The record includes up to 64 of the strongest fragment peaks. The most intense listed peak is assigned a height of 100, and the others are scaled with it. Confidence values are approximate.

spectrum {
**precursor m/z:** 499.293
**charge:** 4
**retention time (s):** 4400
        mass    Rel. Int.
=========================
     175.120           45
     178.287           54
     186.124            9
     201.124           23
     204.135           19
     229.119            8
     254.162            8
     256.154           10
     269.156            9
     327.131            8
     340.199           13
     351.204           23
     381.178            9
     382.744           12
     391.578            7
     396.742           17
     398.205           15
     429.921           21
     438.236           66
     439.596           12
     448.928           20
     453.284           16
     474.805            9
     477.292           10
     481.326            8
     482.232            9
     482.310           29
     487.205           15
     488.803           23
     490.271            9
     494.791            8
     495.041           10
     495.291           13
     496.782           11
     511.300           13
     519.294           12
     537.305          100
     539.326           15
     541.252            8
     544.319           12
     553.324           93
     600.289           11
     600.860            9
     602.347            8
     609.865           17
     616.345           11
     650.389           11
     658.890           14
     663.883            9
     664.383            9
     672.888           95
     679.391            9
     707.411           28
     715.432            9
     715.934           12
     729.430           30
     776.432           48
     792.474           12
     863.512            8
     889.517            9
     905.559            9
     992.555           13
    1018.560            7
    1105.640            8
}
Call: RPKEPAILAEIS[Dehydrated]GIVSFGK
Assignment confidence: high, 90%
Chemical formula: C92H152N24O25
Share of listed intensity explained: 67%
From protein: DNA-directed RNA polymerase subunit beta' (rpoC, P0A8T8)
Order not fixed by the main ion series: R1-P2, K3-E4, P5-A6, G18-K19
Explained peaks: 186.124 [y2-H2O] | 204.135 [y2] | 254.162 [b2] | 256.154 [b4++] | 269.156 [y5++] | 340.199 [b6++] | 351.204 [y3] | 396.742 [b7++] | 429.921 [b12+++] | 438.236 [y4] | 448.928 [b13+++] | 453.284 [b8++] | 488.803 [b9++] | 494.791 [p-H2O++++] | 495.041 [p-NH3++++] | 495.291 [p-NH3++++ isotope] | 511.300 [b4] | 519.294 [y5-H2O] | 537.305 [y5] | 544.319 [b10-H2O++] | 553.324 [b10++] | 600.860 [b11-H2O++] | 609.865 [b11++] | 650.389 [y6] | 663.883 [b13-H2O++] | 664.383 [b13-H2O++ isotope] | 672.888 [b13++] | 679.391 [b6] | 707.411 [y7] | 729.430 [b14++] | 776.432 [y8] | 792.474 [b7] | 889.517 [y9] | 905.559 [b8] | 1018.560 [y10] | 1105.640 [b10]

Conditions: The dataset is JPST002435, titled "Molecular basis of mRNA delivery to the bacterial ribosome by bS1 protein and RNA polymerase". Sample: Escherichia coli. Proteins were digested with trypsin. Measured on Orbitrap Fusion Lumos (HCD).